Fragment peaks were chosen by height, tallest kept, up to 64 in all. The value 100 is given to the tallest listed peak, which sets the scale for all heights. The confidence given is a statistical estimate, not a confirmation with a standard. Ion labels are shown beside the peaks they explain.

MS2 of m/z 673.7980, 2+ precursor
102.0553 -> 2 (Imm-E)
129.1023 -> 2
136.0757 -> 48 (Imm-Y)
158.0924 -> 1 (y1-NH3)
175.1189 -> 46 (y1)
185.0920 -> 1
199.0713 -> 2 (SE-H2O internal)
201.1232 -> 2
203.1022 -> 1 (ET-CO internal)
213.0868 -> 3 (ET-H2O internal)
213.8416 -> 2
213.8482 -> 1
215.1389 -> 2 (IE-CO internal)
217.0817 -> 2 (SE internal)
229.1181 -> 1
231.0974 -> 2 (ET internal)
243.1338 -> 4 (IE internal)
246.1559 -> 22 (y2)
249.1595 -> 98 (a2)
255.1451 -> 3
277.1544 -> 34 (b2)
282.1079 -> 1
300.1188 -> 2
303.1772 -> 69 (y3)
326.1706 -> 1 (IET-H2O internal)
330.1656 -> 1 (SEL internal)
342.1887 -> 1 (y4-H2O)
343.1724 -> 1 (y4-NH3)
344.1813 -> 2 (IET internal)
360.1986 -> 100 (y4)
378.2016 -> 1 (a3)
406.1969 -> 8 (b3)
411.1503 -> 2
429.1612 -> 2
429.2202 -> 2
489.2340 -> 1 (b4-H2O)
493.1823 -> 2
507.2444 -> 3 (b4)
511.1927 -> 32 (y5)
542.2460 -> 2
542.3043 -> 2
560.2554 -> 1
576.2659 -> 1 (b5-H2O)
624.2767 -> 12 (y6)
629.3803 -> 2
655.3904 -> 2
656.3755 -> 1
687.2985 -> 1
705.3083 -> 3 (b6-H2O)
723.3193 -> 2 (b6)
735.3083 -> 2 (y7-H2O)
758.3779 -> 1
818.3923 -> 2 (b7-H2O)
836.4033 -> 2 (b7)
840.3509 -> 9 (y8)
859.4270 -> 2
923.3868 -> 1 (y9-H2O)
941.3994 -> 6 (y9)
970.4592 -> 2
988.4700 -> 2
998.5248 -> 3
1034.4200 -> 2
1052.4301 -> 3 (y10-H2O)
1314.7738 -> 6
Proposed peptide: YIETSELC[+47.9847]GGAR
Reliability: 90%
Modifications: trioxidation on C8
Molecular formula: C54H87N15O23S
Monoisotopic mass: 1345.5820 Da
Error: -0.4 ppm
Bond coverage: 9 of 11
Protein match: Dynamin-1-like protein (DNM1L, O00429)
Taxon: Homo sapiens
Neutral mass: 1345.581 Da
Residues whose order the peaks leave open: Y1-I2, S5-E6

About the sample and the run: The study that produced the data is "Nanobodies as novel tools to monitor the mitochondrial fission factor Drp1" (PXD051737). The specimen is from Homo sapiens. Sample conditions: strain: U2OS; material: cell lysate pull-down (bound fraction); extract: nanotrap immunoprecipitation. The peptides come from proteins digested with trypsin. Tandem mass spectra were obtained on Q Exactive HF. These are deconvoluted peaks, so an ion of higher charge, the precursor included, can appear at its 1+ m/z.